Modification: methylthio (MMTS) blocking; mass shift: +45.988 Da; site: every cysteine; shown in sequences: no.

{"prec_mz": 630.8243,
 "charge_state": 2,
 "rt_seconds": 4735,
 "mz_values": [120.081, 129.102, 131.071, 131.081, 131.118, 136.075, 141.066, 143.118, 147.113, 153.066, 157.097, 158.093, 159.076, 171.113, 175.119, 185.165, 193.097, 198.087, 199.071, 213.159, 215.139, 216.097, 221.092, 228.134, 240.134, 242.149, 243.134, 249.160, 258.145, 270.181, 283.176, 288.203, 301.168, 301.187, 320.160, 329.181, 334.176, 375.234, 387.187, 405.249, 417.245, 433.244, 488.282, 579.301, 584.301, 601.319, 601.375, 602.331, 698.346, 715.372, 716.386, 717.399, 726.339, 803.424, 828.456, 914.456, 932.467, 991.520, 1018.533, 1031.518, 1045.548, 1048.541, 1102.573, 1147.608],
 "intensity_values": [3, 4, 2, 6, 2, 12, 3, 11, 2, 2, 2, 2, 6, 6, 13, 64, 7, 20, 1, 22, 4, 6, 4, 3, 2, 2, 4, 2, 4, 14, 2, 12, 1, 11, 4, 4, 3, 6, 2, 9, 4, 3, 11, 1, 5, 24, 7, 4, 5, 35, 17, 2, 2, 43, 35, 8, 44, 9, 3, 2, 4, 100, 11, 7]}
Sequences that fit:
1. ASGLESDIAELR (very high)
Modifications: none; Elemental formula: C52H89N15O21; Monoisotopic mass: 1259.6357 Da; Precursor error: -1.3 ppm; Cleavages seen: 9 of 11; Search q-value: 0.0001; Protein match: C2 domain-containing protein (AXG93_879s1070, A0A176WS12); Location: 520-531; Organism: Marchantia polymorpha; Residues the ladder does not order: A1-S2, D7-I8
Peaks accounted for:
| m/z | ion |
|---|---|
| 131.081 | a2 |
| 141.066 | b2-H2O |
| 158.093 | y1-NH3 |
| 159.076 | b2 |
| 175.119 | y1 |
| 198.087 | b3-H2O |
| 216.097 | b3 |
| 240.134 | internal SGL-H2O |
| 258.145 | internal SGL |
| 288.203 | y2 |
| 301.187 | a4 |
| 329.181 | b4 |
| 387.187 | internal SGLE |
| 417.245 | y3 |
| 488.282 | y4 |
| 716.386 | y6 |
| 803.424 | y7 |
| 914.456 | y8-H2O |
| 932.467 | y8 |
| 1045.548 | y9 |
| 1102.573 | y10 |
Likely also present: LVGYINPESLR, charge 2, m/z 630.85; its peaks: b2 213.159, b3 270.181, y3 375.234, b4 433.244, y6 715.372, y7 828.456, y8 991.520, y9 1048.541, y10 1147.608

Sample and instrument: Sample from Marchantia polymorpha. Digestion of the proteins employed trypsin. Peptides were fragmented with HCD and the spectra were recorded on Orbitrap Exploris 480.